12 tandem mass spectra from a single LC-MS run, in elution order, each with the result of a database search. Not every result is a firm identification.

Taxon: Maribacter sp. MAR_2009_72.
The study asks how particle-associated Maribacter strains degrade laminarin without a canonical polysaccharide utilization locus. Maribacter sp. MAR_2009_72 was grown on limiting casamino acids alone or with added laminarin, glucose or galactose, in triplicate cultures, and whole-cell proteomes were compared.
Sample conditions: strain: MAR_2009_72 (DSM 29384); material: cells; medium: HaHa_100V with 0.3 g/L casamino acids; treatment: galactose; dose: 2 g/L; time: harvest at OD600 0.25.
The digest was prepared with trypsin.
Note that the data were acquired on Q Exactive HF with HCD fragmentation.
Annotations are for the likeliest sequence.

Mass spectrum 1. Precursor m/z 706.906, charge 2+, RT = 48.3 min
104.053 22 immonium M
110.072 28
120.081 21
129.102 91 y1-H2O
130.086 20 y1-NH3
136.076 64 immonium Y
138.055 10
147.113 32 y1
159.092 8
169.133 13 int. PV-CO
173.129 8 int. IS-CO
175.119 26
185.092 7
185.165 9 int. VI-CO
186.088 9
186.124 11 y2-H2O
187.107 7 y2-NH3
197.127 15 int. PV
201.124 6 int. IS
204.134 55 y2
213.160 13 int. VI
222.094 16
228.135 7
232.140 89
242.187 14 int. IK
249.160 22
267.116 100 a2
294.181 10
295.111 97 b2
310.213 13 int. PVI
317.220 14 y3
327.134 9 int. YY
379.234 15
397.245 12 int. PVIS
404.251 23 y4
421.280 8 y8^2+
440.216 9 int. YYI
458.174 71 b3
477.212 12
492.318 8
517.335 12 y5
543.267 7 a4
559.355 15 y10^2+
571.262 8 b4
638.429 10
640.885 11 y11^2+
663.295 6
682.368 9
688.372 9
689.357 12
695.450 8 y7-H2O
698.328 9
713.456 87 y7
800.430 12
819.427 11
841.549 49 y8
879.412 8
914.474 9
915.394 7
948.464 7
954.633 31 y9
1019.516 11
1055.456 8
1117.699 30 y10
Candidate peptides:
1. MYYIKPVISIGK via the M+1 peak, 99%
Formula: C68H110N14O16S
Precursor neutral mass: 1411.797 Da (M+1 peak)

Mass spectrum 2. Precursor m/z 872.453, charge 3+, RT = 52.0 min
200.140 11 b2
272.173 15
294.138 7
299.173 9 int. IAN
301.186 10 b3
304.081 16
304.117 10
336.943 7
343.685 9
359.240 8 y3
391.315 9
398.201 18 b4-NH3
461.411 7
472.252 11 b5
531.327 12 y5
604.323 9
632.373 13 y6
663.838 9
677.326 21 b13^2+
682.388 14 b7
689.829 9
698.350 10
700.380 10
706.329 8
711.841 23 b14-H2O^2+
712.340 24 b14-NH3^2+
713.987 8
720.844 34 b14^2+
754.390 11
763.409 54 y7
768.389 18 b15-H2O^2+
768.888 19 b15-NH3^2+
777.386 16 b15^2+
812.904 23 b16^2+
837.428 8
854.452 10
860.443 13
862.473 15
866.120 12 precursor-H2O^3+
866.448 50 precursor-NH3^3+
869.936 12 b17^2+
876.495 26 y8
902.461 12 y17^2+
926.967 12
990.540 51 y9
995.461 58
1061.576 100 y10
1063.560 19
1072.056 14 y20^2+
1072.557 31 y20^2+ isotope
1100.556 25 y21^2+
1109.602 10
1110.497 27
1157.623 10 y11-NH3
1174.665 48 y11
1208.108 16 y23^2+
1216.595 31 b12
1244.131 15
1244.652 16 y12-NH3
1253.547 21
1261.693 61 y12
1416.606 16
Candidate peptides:
1. KATNGPIEAGYNHSIANIMTTAALR via the M+1 peak, 99%
Formula: C112H184N34O36S
Precursor neutral mass: 2614.337 Da (M+1 peak)

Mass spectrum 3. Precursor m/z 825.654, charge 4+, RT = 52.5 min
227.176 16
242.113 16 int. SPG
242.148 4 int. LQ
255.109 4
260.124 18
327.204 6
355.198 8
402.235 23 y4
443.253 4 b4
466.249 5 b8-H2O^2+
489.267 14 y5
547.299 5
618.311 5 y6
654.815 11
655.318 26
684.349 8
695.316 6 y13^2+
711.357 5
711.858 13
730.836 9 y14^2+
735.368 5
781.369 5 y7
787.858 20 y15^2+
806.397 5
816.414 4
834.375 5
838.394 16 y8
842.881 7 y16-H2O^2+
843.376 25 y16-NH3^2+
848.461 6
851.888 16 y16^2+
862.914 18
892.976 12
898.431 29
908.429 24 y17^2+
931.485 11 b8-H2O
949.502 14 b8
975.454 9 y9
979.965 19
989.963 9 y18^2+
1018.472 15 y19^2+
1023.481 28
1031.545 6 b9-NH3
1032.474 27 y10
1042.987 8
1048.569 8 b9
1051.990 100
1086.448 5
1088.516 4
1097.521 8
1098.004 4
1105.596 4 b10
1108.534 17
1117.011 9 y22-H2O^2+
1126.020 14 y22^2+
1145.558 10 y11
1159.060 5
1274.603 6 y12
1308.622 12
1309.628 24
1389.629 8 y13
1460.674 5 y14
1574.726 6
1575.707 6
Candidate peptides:
1. LTLDKNYTVGGTGYLQNADEIGHGYESPGTK via the M+1 peak, 99%
Formula: C144H220N38O51
Precursor neutral mass: 3298.587 Da (M+1 peak)

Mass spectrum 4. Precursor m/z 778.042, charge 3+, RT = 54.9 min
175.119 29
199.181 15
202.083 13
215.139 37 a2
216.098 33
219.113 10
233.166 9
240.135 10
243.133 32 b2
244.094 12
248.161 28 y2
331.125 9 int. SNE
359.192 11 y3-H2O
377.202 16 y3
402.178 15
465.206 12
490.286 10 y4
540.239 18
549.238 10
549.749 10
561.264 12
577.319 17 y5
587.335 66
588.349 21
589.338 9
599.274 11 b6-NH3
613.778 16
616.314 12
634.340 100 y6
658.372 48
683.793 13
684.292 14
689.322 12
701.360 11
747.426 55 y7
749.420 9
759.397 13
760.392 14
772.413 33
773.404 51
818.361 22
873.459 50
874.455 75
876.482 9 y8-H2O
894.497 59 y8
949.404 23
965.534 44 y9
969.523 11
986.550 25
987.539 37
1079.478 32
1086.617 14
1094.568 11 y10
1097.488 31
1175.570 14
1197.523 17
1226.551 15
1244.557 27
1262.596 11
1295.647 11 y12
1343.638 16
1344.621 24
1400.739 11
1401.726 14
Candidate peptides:
1. LETSNAM[Oxidation]TTASNEAFLGSLETK via the M+1 peak, 98%
Formula: C97H159N25O39S
Precursor neutral mass: 2331.104 Da (M+1 peak)

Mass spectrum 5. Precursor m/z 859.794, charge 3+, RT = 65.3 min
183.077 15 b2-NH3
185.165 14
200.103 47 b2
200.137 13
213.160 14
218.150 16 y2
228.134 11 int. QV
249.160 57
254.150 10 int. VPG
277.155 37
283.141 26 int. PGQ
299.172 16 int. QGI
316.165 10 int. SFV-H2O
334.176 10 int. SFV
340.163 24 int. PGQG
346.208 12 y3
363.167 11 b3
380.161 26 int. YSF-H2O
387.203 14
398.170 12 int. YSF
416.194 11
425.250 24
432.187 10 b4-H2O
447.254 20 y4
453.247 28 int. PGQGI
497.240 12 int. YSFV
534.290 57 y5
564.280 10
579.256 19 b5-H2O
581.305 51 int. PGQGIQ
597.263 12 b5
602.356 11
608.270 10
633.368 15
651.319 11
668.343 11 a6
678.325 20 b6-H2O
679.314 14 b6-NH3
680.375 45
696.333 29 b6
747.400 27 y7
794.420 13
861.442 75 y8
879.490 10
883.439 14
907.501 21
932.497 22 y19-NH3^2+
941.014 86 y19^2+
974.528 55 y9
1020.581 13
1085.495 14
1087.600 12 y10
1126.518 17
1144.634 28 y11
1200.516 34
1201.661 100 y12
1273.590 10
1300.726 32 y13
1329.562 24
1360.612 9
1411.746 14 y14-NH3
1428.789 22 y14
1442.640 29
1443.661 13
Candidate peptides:
1. AQYSFVPGQGIQVGGLINNVSTQAK via the M+1 peak, 99%
Formula: C114H182N32O36
Precursor neutral mass: 2576.360 Da (M+1 peak)

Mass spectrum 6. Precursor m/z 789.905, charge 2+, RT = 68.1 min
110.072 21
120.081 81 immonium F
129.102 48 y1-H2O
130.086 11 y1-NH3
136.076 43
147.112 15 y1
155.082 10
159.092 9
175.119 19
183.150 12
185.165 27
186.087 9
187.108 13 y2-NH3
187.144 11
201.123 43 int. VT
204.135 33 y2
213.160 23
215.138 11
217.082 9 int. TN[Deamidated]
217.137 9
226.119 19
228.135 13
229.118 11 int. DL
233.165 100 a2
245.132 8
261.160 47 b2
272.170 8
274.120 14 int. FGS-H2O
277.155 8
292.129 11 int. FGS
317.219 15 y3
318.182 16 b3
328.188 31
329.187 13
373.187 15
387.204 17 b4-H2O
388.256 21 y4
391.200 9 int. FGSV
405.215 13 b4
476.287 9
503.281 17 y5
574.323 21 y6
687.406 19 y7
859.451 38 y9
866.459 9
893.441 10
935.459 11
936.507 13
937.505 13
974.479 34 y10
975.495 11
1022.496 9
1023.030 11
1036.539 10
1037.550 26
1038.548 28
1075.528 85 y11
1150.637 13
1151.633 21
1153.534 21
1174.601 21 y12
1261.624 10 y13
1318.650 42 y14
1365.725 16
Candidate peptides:
1. LFGSVTN[Deamidated]GDLADALGK, 99%
Formula: C69H111N17O25
Precursor neutral mass: 1577.795 Da

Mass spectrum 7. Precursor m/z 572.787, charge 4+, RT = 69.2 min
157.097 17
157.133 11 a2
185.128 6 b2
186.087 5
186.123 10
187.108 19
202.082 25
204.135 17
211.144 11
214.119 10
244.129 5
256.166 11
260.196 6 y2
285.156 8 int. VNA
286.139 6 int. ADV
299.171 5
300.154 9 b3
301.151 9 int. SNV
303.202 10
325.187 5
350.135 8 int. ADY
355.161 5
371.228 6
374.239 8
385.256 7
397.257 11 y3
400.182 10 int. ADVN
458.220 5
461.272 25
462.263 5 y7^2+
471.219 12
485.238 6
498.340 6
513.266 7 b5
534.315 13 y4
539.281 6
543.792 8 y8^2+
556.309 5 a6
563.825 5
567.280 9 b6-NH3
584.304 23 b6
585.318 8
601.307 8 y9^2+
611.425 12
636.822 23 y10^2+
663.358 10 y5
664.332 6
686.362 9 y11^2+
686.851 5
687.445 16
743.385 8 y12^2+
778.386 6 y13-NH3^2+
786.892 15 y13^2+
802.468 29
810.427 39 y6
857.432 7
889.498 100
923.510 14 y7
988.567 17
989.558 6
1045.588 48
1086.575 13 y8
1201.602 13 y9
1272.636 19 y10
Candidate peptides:
1. IADVNAMSNVADYIFEHHLK via the M+1 peak, 99%
Formula: C102H155N27O31S
Precursor neutral mass: 2287.119 Da (M+1 peak)

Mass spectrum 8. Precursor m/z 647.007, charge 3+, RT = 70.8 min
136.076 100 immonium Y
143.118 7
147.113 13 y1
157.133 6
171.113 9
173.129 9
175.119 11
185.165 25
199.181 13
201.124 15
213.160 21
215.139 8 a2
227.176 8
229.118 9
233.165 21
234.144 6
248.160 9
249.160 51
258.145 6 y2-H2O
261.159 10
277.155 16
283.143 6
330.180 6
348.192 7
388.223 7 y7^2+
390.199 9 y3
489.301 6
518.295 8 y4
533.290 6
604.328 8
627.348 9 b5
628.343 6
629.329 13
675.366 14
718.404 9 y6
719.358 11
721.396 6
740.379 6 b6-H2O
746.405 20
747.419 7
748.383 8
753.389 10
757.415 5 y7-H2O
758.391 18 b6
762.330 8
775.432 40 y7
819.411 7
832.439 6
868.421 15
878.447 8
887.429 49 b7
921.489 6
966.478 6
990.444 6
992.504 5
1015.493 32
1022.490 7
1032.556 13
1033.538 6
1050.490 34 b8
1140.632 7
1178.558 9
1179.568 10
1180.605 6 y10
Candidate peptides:
1. ELRDLMEYLGSLKNEK via the M+1 peak, 99%
Formula: C84H140N22O28S
Precursor neutral mass: 1937.999 Da (M+1 peak)

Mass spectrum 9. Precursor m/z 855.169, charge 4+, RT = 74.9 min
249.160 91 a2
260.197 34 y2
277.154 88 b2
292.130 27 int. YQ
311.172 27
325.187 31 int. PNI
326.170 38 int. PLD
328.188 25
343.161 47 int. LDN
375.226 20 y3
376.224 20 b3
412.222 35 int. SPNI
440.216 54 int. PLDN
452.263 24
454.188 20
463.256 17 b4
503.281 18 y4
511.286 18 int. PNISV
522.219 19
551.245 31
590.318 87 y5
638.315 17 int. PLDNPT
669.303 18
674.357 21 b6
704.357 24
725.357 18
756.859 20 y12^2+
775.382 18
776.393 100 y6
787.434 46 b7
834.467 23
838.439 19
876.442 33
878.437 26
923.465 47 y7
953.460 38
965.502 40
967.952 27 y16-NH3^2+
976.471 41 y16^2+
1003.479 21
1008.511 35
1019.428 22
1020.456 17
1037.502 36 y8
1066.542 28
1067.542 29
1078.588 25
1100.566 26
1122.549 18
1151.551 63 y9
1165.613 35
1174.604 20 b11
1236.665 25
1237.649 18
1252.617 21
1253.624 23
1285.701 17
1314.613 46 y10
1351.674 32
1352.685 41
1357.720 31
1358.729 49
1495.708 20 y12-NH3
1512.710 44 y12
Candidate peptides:
1. LYVSPNISVSNYQPLDNPTYNNFWSQDIK via the M+1 peak, 95%
Formula: C156H226N38O49
Precursor neutral mass: 3416.647 Da (M+1 peak)

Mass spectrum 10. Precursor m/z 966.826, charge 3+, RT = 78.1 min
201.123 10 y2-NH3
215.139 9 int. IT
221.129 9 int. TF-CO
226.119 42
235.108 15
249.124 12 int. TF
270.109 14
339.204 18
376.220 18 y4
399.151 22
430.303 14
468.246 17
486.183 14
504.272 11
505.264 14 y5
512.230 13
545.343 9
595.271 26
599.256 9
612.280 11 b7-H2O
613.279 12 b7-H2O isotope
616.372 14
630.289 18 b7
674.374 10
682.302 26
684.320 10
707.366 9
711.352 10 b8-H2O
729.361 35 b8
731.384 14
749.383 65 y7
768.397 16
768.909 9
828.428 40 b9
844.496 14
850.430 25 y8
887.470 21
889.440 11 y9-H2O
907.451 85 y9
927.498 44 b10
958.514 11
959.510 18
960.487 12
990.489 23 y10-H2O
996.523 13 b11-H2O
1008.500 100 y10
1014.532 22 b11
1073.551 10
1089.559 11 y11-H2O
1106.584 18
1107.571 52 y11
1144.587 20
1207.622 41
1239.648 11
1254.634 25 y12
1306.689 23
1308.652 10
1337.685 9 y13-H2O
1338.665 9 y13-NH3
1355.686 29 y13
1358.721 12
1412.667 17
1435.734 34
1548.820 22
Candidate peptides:
1. VGVMAGDVVVSP[Oxidation]GDEITFVTGTPFEGTAK via the M+2 peak, 90%
Formula: C128H202N30O44S
Precursor neutral mass: 2897.456 Da (M+2 peak)

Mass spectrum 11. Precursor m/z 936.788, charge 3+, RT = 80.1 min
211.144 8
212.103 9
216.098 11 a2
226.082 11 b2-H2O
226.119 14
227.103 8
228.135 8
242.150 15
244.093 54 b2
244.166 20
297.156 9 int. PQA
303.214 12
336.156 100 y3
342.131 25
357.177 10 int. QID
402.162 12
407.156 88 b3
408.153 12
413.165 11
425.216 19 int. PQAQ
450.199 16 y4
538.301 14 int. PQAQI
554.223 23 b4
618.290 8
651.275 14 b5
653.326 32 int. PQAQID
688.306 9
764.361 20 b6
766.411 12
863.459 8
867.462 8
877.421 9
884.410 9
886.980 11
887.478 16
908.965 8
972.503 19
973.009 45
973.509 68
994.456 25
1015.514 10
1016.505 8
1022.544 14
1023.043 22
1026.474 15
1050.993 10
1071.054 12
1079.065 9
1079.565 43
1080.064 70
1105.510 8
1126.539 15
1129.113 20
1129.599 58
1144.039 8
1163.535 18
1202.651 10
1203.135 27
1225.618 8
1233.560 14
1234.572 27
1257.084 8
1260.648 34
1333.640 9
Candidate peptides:
1. NEYFPIPQAQIDITGSDVLQQNPGY via the M+1 peak, 85%
Formula: C126H187N31O42
Precursor neutral mass: 2807.342 Da (M+1 peak)

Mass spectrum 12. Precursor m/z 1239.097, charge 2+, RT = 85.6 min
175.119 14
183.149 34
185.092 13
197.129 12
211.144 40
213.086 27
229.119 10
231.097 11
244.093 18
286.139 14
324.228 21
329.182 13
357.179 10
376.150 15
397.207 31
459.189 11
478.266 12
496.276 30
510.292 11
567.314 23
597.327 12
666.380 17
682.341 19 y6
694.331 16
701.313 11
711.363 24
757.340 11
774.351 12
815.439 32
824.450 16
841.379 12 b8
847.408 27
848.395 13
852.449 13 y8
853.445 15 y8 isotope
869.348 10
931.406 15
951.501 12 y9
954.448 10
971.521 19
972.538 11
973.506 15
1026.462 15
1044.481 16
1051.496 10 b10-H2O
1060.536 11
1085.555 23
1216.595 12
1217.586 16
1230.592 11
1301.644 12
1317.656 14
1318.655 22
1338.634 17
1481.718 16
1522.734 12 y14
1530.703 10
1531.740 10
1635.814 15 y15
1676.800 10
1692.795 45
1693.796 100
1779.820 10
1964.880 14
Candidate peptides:
1. FGGGFDFILDQDNVVGLTAEFSK via the M+1 peak, 60%
Precursor neutral mass: 2476.179 Da (M+1 peak)